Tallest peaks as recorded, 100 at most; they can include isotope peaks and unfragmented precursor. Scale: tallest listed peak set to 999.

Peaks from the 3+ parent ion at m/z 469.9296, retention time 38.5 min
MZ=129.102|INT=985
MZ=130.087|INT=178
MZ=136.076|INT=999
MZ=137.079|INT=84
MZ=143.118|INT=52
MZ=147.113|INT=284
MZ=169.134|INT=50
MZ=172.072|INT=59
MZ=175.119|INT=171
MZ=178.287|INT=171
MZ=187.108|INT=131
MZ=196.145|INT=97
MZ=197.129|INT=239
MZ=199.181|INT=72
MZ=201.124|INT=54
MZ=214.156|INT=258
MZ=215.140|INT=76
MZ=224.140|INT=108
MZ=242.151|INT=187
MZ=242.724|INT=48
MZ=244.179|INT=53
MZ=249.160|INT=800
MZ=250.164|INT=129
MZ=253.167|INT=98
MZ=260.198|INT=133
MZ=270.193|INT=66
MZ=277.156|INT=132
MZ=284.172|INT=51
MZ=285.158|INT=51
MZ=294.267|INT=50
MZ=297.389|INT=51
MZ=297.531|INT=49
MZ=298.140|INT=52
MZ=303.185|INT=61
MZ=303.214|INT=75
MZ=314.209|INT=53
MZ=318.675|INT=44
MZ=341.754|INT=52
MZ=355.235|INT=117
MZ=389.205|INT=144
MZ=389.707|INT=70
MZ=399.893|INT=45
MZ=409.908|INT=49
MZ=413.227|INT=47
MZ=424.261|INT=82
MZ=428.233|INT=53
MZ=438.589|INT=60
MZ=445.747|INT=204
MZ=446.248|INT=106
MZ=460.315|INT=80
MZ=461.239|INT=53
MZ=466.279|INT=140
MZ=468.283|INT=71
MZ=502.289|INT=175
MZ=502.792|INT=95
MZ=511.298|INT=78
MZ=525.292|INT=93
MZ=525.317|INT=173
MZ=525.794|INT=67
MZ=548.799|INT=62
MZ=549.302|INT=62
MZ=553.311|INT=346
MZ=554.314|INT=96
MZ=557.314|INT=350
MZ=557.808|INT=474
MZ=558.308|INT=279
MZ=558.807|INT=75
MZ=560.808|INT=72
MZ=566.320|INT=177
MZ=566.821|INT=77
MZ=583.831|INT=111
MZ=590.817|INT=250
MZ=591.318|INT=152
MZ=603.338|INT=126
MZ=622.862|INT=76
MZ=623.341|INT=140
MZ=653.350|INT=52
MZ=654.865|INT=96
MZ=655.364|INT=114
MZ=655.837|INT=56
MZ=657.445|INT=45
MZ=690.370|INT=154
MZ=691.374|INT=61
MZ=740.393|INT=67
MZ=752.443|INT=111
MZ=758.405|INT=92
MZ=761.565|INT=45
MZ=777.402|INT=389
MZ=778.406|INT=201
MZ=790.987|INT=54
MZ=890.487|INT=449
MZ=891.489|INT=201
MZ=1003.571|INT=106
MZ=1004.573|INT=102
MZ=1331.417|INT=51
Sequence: YIQLLSSHYKR
Assignment confidence: 99%
Chemical formula: C65H102N18O17 | Monoisotopic mass: 1406.7670 Da | Intensity explained: 53% | Observed mass: 1406.767 Da
Explained peaks:
136.076,immonium Y
137.079,immonium Y isotope
175.119,y1
201.124,int(LS)
214.156,int(IQ-CO)
242.151,int(IQ)
249.160,a2
250.164,a2 isotope
277.156,b2
303.214,y2
314.209,int(LLS)
355.235,int(IQL)
389.205,y6²⁺
389.707,y6²⁺ isotope
445.747,y7²⁺
446.248,y7²⁺ isotope
466.279,y3
502.289,y8²⁺
502.792,y8²⁺ isotope
557.314,y9-H2O²⁺
557.808,y9-NH3²⁺
558.308,y9-NH3²⁺ isotope
558.807,y9-NH3²⁺ 2nd isotope
566.320,y9²⁺
566.821,y9²⁺ isotope
603.338,y4
622.862,y10²⁺
690.370,y5
691.374,y5 isotope
777.402,y6
778.406,y6 isotope
890.487,y7
891.489,y7 isotope
1003.571,y8
1004.573,y8 isotope

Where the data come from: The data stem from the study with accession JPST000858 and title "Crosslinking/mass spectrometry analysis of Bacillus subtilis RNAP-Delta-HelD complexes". Recorded for this sample: organism: Bacillus subtilis; material: purified RNA polymerase complex; genotype: RNAP from helD and rpoE (delta) deletion strain; treatment: HelD added; extract: unfractionated digest (10%). Proteins were cut into peptides with trypsin. The experiment used Orbitrap Fusion Lumos as its mass spectrometer.